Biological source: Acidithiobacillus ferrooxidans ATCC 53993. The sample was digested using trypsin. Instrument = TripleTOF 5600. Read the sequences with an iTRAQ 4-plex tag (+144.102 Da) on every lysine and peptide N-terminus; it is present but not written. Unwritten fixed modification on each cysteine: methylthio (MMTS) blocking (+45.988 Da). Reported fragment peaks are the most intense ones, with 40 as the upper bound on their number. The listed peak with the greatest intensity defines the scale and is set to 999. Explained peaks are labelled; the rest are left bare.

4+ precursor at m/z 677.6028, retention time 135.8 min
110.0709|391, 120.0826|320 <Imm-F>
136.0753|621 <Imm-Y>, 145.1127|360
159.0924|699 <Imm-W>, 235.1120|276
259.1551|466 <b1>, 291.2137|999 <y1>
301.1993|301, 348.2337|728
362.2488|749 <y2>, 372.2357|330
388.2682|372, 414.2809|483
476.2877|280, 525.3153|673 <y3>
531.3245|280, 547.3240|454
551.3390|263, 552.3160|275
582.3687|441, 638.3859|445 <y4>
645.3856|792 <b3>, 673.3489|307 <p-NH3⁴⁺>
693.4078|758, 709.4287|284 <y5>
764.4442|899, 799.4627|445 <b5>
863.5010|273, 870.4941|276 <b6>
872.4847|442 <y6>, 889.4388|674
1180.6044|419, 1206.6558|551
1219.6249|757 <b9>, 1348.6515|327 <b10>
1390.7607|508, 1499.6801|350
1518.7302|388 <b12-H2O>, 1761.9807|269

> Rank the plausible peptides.
1. NKNPGASFDETSWLYALYAK, probability 0.99

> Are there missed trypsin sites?
Number missed: 1, directly after K2.

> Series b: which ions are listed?
b1, b3, b5, b6, b9 and b10.